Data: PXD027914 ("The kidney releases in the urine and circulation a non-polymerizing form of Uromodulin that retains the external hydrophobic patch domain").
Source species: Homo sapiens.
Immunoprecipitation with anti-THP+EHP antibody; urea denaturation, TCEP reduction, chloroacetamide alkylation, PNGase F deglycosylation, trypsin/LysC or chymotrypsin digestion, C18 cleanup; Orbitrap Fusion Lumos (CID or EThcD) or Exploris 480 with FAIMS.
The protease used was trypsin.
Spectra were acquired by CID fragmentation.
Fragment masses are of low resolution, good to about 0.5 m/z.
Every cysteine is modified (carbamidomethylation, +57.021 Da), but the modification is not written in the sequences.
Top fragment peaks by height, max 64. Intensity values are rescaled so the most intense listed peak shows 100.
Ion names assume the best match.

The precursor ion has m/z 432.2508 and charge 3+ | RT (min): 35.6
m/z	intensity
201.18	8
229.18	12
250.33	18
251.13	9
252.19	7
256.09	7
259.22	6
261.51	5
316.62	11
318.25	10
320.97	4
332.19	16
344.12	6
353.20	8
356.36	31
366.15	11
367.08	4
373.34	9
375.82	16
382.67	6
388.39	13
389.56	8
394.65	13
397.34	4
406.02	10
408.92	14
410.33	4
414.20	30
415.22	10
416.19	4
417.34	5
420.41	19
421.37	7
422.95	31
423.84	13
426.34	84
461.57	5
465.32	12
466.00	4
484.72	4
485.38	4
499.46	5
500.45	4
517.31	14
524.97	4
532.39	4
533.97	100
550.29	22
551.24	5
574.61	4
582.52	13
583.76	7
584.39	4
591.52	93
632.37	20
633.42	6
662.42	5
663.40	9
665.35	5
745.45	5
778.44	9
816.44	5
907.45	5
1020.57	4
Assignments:
388.39: y(3) +IKK
517.31: y(4) +E
259.22: y(4)^2
632.37: y(5) +D
316.62: y(5)^2
745.45: y(6) +L
373.34: y(6)^2
816.44: y(7) +A
408.92: y(7)^2
465.32: y(8)^2 +L
533.97: y(9)^2 +H
356.36: y(9)^3
591.52: y(10)^2 +D
394.65: y(10)^3
229.18: b(2) +ID
366.15: b(3) +H
550.29: b(5) +LA
663.40: b(6) +L
332.19: b(6)^2
778.44: b(7) +D
907.45: b(8) +E
1020.57: b(9) +I
582.52: y(10)-H2O^2
201.18: a(2)
426.34: prec-H2O^3
551.24: b(5) M+1
633.42: y(5) M+1
Suggested sequence: IDHLALDEIKK [0.99]
Molecular formula: C58H99N15O18
Backbone bonds with an ion: 9 of 10
Species: Homo sapiens
Observed mass: 1293.731 Da
Cleavage: one end was not made by the enzyme
Residues the ladder does not order: none